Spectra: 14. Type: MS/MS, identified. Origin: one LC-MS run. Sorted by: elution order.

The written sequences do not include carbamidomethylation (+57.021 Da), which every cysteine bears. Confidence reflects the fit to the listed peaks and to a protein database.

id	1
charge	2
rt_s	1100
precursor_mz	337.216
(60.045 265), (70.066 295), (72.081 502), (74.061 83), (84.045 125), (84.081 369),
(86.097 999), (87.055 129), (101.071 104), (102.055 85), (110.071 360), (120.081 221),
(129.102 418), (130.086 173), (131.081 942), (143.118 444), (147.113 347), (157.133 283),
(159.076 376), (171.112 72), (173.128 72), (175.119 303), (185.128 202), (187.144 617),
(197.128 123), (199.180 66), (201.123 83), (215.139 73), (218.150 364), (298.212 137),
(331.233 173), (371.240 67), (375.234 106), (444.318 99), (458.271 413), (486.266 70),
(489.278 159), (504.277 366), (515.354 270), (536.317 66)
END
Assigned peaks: 86.097 is L/I immonium; 131.081 is a2; 129.102 is y1-H2O; 159.076 is b2; 84.081 is K-NH3 immonium; 218.150 is y2; 147.113 is y1; 515.354 is y5; 60.045 is a1; 331.233 is y3; 130.086 is y1-NH3; 298.212 is internal ALI; 444.318 is y4; 201.123 is y2-NH3
Proposed peptide: SAALIAK [99%]

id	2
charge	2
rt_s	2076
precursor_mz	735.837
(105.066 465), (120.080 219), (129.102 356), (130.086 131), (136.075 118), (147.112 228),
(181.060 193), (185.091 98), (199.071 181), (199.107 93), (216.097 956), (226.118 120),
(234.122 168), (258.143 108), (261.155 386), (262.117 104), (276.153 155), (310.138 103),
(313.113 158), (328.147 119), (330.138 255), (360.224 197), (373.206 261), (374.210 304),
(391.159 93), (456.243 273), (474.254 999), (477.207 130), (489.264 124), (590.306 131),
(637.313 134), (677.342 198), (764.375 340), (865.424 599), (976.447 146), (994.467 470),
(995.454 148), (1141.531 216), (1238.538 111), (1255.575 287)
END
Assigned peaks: 216.097 is b2; 865.424 is y8; 994.467 is y9; 261.155 is y2; 129.102 is y1-H2O; 764.375 is y7; 1255.575 is y11; 330.138 is b3; 147.112 is y1; 120.080 is F immonium; 1141.531 is y10; 677.342 is y6; 360.224 is y3; 199.071 is b2-NH3; 234.122 is internal NF-CO; 313.113 is b3-NH3; 976.447 is y9-H2O; 590.306 is y5; 130.086 is y1-NH3; 477.207 is b4; 489.264 is y4; 1238.538 is y11-NH3; 262.117 is internal NF; 391.159 is internal NFE
Proposed peptide: SQNFETSSTEVNK [99%]
Species: Mytilus edulis

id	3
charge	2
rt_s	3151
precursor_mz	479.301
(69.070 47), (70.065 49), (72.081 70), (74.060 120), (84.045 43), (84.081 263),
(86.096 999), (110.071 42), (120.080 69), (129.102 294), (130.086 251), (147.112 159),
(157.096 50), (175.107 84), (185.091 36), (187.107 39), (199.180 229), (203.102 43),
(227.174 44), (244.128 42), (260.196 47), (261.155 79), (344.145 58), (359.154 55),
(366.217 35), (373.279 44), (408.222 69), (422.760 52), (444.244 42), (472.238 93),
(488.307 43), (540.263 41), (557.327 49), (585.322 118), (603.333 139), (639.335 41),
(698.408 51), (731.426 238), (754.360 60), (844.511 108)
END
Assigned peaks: 86.096 is L/I immonium; 129.102 is y1-H2O; 84.081 is K-NH3 immonium; 130.086 is y1-NH3; 731.426 is y6; 199.180 is a2; 147.112 is y1; 603.333 is y5; 585.322 is b5; 844.511 is y7; 472.238 is internal LKDD; 344.145 is internal DDI; 359.154 is internal KDD; 422.760 is y7^2+; 698.408 is b6; 557.327 is a5; 260.196 is y2; 227.174 is b2; 373.279 is y3; 488.307 is y4; 244.128 is internal KD; 366.217 is y6^2+
Proposed peptide: ILKDDILK [99%]

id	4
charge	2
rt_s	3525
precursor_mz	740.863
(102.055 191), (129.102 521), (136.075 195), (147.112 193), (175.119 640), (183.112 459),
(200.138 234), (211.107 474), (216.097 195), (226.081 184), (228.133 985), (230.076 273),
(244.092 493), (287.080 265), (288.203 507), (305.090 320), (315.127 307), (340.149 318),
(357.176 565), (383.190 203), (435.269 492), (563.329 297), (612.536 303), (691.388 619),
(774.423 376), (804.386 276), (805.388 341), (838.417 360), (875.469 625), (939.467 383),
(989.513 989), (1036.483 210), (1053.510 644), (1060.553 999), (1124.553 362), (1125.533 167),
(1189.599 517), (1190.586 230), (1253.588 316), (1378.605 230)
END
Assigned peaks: 1060.553 is y9-CH4SO; 989.513 is y8-CH4SO; 228.133 is b2; 1053.510 is y8; 175.119 is y1; 875.469 is y7-CH4SO; 691.388 is y5; 357.176 is b3; 1189.599 is y10-CH4SO; 288.203 is y2; 244.092 is internal NE; 435.269 is y3; 211.107 is b2-NH3; 939.467 is y7; 774.423 is y6-CH4SO; 1124.553 is y9; 838.417 is y6; 340.149 is b3-NH3; 1253.588 is y10; 315.127 is internal NEA; 563.329 is y4; 200.138 is a2; 1036.483 is y8-NH3; 216.097 is internal NT; 102.055 is E immonium; 226.081 is internal NE-H2O
Proposed peptide: LNEANTM[+15.9949]QQFLR [99%]
Species: Mytilus edulis

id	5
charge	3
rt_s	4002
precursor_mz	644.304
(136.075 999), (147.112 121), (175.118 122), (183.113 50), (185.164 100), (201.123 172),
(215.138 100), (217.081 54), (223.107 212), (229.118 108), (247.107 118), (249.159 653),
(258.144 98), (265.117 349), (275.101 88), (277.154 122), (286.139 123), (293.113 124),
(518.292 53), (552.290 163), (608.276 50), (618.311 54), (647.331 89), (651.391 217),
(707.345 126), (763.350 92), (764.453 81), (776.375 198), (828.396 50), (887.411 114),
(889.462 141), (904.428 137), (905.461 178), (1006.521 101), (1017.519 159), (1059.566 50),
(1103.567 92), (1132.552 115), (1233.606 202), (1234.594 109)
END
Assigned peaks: 136.075 is Y immonium; 249.159 is a2; 265.117 is internal EY-CO; 1233.606 is y10; 776.375 is y6; 201.123 is internal DL-CO; 1017.519 is y8; 904.428 is y7; 293.113 is internal EY; 277.154 is b2; 147.112 is y1; 1132.552 is y9; 887.411 is y7-NH3; 229.118 is internal DL; 258.144 is y2-H2O; 763.350 is y12^2+; 647.331 is y5; 275.101 is internal EY-H2O; 217.081 is internal TD; 518.292 is y4
Proposed peptide: YLEYETDLQEENKEK [99%]
Species: Mytilus edulis

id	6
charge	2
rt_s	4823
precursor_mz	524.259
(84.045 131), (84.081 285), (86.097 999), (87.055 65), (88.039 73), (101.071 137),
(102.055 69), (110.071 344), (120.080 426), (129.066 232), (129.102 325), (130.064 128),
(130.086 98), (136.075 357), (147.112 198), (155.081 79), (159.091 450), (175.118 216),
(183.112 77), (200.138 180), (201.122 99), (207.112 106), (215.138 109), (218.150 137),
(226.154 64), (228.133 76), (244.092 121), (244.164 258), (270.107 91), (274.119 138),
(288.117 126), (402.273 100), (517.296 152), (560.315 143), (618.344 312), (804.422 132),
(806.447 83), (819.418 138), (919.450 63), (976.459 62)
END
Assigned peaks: 86.097 is L/I immonium; 159.091 is W immonium; 129.102 is y1-H2O; 618.344 is y6; 84.081 is K-NH3 immonium; 129.066 is b2; 147.112 is y1; 200.138 is y2-H2O; 517.296 is y5; 101.071 is a2; 218.150 is y2; 804.422 is y7; 288.117 is internal TDA; 244.092 is b3; 402.273 is y4; 201.122 is y2-NH3; 130.086 is y1-NH3; 270.107 is internal TDA-H2O; 88.039 is D immonium; 919.450 is y8
Proposed peptide: AGDWTDALAK [99%]
Species: Mytilus edulis

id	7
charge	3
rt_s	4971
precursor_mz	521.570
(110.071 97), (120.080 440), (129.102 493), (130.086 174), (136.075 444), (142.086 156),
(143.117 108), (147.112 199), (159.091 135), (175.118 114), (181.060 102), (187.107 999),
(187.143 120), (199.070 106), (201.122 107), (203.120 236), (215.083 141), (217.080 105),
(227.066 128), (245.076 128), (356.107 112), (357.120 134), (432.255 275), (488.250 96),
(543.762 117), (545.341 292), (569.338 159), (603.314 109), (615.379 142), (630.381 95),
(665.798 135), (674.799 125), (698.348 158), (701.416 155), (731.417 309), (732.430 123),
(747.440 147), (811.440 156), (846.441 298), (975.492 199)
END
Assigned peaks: 187.107 is a2; 129.102 is y1-H2O; 731.417 is y5; 846.441 is y6; 545.341 is y4; 432.255 is y3; 147.112 is y1; 975.492 is y7; 130.086 is y1-NH3; 159.091 is W immonium; 665.798 is y10-H2O^2+; 245.076 is internal ED; 227.066 is internal ED-H2O; 674.799 is y10^2+; 543.762 is y8-H2O^2+; 217.080 is internal ED-CO; 488.250 is y7^2+
Proposed peptide: DVEDEEDWIREK [99%]
Species: Mytilus edulis

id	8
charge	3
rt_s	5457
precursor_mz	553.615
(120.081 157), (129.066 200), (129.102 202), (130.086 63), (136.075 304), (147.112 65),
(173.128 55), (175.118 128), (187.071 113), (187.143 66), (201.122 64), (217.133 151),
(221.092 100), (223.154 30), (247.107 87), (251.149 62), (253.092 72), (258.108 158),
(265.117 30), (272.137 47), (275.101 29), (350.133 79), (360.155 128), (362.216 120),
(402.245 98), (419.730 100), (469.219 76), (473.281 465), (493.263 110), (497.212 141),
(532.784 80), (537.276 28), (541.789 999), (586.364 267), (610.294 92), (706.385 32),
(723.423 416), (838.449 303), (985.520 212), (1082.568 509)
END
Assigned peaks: 541.789 is y9^2+; 1082.568 is y9; 473.281 is y4; 723.423 is y6; 136.075 is Y immonium; 838.449 is y7; 586.364 is y5; 985.520 is y8; 129.066 is b2; 258.108 is b3; 120.081 is F immonium; 497.212 is internal PFDH; 175.118 is y1; 360.155 is internal PFD; 362.216 is y6^2+; 187.071 is internal GE; 493.263 is y8^2+; 419.730 is y7^2+; 221.092 is internal YG; 402.245 is y3; 610.294 is internal PFDHI; 532.784 is y9-H2O^2+; 350.133 is internal GEY; 253.092 is internal DH; 251.149 is internal HI; 272.137 is y2-NH3; 223.154 is internal HI-CO
Proposed peptide: AGEYGVPFDHIALNR [99%]
Species: Mytilus edulis

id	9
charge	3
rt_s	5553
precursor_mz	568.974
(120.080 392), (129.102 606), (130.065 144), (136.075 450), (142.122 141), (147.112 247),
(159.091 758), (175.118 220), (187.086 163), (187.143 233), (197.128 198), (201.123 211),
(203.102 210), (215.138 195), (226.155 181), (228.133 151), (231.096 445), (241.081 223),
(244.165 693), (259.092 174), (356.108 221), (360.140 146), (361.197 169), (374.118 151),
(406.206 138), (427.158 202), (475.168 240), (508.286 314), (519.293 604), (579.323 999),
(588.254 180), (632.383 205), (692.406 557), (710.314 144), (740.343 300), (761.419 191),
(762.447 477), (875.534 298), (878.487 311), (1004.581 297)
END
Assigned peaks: 244.165 is y2; 129.102 is y1-H2O; 762.447 is y7; 136.075 is Y immonium; 875.534 is y8; 1004.581 is y9; 147.112 is y1; 475.168 is internal TEED; 187.143 is a2; 356.108 is internal EED-H2O; 197.128 is b2-H2O; 215.138 is b2; 226.155 is y2-H2O; 588.254 is b5; 374.118 is internal EED; 228.133 is internal IGG; 360.140 is internal TEE; 406.206 is internal GGYK
Proposed peptide: ITEEDIEIGGYKIPK [99%]
Species: Mytilus edulis

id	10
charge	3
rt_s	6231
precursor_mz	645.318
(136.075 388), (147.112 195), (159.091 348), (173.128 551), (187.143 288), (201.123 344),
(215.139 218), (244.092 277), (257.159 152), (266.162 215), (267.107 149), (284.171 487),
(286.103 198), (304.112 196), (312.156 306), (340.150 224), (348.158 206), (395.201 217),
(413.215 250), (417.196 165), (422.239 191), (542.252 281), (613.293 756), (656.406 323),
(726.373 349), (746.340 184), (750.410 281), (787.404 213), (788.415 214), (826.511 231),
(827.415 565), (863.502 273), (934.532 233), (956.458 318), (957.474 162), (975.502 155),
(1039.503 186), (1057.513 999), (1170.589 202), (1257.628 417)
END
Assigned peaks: 1057.513 is y9; 613.293 is y5; 827.415 is y7; 173.128 is a2; 284.171 is y2; 1257.628 is y11; 726.373 is y6; 201.123 is b2; 956.458 is y8; 187.143 is internal TL-CO; 542.252 is y4; 413.215 is y3; 215.139 is internal TL; 395.201 is y3-H2O; 266.162 is y2-H2O; 348.158 is internal LM[+15.9949]S; 1170.589 is y10; 286.103 is internal SDT-H2O; 304.112 is internal SDT; 147.112 is y1; 1039.503 is y9-H2O; 746.340 is b7-H2O; 417.196 is b4; 267.107 is internal EH
Proposed peptide: LSDTLM[+15.9949]SITETLAEEHK [99%]

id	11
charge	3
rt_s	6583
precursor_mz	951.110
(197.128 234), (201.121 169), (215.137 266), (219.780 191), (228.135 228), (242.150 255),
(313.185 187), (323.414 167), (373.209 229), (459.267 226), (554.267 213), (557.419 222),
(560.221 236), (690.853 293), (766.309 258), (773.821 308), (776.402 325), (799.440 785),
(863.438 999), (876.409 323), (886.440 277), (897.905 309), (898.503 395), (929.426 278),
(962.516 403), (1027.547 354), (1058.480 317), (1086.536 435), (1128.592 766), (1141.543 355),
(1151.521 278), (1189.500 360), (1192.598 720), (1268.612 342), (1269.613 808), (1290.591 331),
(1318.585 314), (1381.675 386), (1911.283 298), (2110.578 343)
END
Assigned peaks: 863.438 is y8; 799.440 is y8-CH4SO; 1128.592 is y11-CH4SO; 1192.598 is y11; 962.516 is y9; 898.503 is y9-CH4SO; 1189.500 is b10; 1027.547 is y10-CH4SO; 776.402 is y7; 1058.480 is b9; 773.821 is b13^2+; 929.426 is b8; 215.137 is b2; 197.128 is b2-H2O; 459.267 is y4
Proposed peptide: ITNDAREEEMENNLTEVSGM[+15.9949]LGNLR [90%]
Species: Mytilus edulis

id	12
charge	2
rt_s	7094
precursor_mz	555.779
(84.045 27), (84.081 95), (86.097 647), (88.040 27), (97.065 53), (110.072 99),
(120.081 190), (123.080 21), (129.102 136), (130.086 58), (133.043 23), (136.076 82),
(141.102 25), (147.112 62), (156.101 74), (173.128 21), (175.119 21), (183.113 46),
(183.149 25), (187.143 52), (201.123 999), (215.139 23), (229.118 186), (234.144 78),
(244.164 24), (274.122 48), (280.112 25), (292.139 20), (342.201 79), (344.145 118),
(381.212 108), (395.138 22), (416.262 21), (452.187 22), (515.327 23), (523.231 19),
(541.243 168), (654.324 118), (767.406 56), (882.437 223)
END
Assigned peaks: 201.123 is a2; 86.097 is L/I immonium; 882.437 is y7; 120.081 is F immonium; 229.118 is b2; 541.243 is y4; 129.102 is y1-H2O; 344.145 is b3; 654.324 is y5; 381.212 is y3; 84.081 is K-NH3 immonium; 342.201 is internal IDL; 234.144 is y2; 147.112 is y1; 130.086 is y1-NH3; 767.406 is y6; 274.122 is internal LC; 88.040 is a1; 133.043 is C(cam) immonium; 395.138 is internal CFS; 523.231 is y4-H2O
Proposed peptide: DIDLLCFSK [99%]

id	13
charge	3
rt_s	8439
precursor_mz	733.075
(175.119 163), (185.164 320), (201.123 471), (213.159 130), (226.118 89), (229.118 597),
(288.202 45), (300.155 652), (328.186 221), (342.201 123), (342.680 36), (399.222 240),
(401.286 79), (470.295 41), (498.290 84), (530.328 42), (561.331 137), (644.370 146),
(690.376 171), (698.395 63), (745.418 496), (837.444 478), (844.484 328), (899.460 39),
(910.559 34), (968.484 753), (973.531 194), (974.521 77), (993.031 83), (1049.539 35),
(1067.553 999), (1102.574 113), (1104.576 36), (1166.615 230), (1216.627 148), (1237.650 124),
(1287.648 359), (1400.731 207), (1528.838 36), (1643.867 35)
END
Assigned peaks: 745.418 is y6; 1287.648 is y11; 844.484 is y7; 185.164 is a2; 328.186 is b3; 1400.731 is y12; 973.531 is y8; 175.119 is y1; 1216.627 is y10; 644.370 is y5; 213.159 is b2; 342.201 is internal DLL; 1102.574 is y9; 993.031 is y17^2+; 401.286 is y3; 288.202 is y2; 530.328 is y4; 470.295 is internal LLDK; 1528.838 is y13; 1643.867 is y14; 910.559 is b8
Proposed peptide: LVDLLDKIANEEVTNELLR [99%]
Species: Mytilus edulis

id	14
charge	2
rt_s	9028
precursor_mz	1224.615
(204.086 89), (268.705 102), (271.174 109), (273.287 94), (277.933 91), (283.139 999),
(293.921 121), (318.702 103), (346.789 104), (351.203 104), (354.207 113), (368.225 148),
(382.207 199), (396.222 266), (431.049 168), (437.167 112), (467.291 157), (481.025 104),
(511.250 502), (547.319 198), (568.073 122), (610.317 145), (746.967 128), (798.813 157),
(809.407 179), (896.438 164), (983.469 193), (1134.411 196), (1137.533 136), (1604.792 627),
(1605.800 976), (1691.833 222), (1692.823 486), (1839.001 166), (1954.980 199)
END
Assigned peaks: 283.139 is internal PGQ; 1605.800 is y13 M+1; 1604.792 is y13; 511.250 is internal PGQID; 396.222 is internal PGQI; 1691.833 is y14; 382.207 is b4; 547.319 is y4; 983.469 is y8; 809.407 is y6; 896.438 is y7; 610.317 is b6; 437.167 is internal SSFD
Proposed peptide: VPGQIDFSPYFLTSSFDWTIK [90%]

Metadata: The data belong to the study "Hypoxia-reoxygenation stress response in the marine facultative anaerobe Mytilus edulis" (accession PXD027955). Material from Mytilus edulis was analysed. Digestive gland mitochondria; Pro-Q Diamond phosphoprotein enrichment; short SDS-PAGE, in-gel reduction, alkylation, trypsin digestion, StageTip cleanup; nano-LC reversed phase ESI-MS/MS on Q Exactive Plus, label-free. Experimental condition: material: digestive gland mitochondria; extract: phosphoprotein enrichment; treatment: normoxic control. Enzymatic digestion was performed using trypsin.